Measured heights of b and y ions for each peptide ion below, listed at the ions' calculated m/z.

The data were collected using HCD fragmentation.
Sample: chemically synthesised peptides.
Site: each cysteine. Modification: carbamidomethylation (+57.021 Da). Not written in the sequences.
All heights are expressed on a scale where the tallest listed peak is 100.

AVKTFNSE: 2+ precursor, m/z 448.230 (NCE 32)
148.060  85 [y1]
171.113  51 [b2]
235.092  82 [y2]
299.208  7 [b3]
349.135  14 [y3]
400.255  19 [b4]
661.367  15 [b6]
725.346  100 [y6]
748.399  9 [b7]
824.415  9 [y7]

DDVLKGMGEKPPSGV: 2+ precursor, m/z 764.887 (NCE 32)
231.061  11 [b2]
262.140  2 [y3]
330.130  59 [b3]
359.193  11 [y4]
443.214  9 [b4]
456.245  100 [y5]
543.784  23 [y11(2+)]
584.340  9 [y6]
585.795  3 [b11(2+)]
600.326  7 [y12(2+)]
628.330  8 [b6]
649.860  4 [y13(2+)]
677.837  2 [b13(2+)]
706.348  1 [b14(2+)]
707.374  2 [y14(2+)]
713.383  2 [y7]
759.371  4 [b7]
770.404  11 [y8]
901.445  5 [y9]
945.435  2 [b9]
958.466  28 [y10]
1073.530  5 [b10]
1086.561  11 [y11]
1170.582  1 [b11]
1199.645  3 [y12]

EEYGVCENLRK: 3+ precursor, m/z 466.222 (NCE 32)
147.113  6 [y1]
259.092  6 [b2]
303.214  7 [y2]
330.195  1 [y5(2+)]
410.211  81 [y6(2+)]
416.298  6 [y3]
459.745  25 [y7(2+)]
488.256  100 [y8(2+)]
530.341  22 [y4]
569.787  38 [y9(2+)]
634.309  2 [y10(2+)]
659.383  28 [y5]
819.414  60 [y6]
918.483  5 [y7]
975.504  10 [y8]